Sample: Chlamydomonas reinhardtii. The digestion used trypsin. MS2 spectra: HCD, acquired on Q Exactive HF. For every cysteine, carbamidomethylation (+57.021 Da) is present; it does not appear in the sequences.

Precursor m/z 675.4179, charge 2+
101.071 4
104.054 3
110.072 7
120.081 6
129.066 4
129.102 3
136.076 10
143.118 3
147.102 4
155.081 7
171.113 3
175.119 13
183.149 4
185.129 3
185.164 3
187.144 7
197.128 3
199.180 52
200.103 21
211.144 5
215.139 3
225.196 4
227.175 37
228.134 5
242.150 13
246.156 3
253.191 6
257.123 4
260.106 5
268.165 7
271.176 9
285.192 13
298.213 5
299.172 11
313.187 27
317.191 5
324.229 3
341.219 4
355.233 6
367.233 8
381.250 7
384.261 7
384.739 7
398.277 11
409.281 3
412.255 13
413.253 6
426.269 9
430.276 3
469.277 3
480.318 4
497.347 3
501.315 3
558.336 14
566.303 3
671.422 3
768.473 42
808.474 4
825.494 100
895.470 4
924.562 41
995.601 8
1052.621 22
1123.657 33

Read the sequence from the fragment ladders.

The precursor ion at m/z 675.4179 carries charge 2+, so its neutral mass is 1348.821 Da.

The y-ion series, read from the C-terminus, with a start of 19.018 (water plus a proton):
y1 175.119: +156.101 = R
y2 246.156: +71.037 = A
y3 317.191: +71.035 = A
y4 430.276: +113.085 = L/I
y5 501.315: +71.039 = A
y6 558.336: +57.021 = G
y7 671.422: +113.086 = L/I
y8 768.473: +97.051 = P
y9 825.494: +57.021 = G
y10 924.562: +99.068 = V
y11 995.601: +71.039 = A
y12 1052.621: +57.020 = G
y13 1123.657: +71.036 = A
MH+ minus the last y ion: 226.17 = a gap consistent with L/I + L/I

With a proton (1.007) as the starting point, the b ladder from the N-terminus reads:
b2 227.175: +226.168 = a gap consistent with L/I + L/I
b3 298.213: +71.038 = A
b4 355.233: +57.020 = G
b5 426.269: +71.036 = A

Reading, N- to C-terminus: <226.168>AGAVGPLGALAAR (unresolved stretches are given as masses). Any L could be I.

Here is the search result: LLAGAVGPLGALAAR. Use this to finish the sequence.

226.168: LL, 226.168 by calculation
The peptide's calculated mass is 1348.819 Da.

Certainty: 99%
Peak labels:
* 175.119 = y1
* 246.156 = y2
* 317.191 = y3
* 430.276 = y4
* 501.315 = y5
* 558.336 = y6
* 671.422 = y7
* 768.473 = y8
* 384.739 = y8^2+
* 825.494 = y9
* 413.253 = y9^2+
* 924.562 = y10
* 995.601 = y11
* 1052.621 = y12
* 1123.657 = y13
* 227.175 = b2
* 298.213 = b3
* 355.233 = b4
* 426.269 = b5
* 808.474 = y9-NH3
* 199.180 = a2
* 398.277 = a5
* 101.071 = int. AG-CO
* 129.066 = int. AG
* 143.118 = int. AV-CO
* 155.081 = int. GP
* 171.113 = int. AV
* 183.149 = int. PL-CO
* 185.129 = int. LA
* 200.103 = int. AGA
* 211.144 = int. PL
* 228.134 = int. GAV
* 242.150 = int. LAG
* 268.165 = int. GPL
* 299.172 = int. AGAV
* 313.187 = int. LAGA
* 367.233 = int. VGPL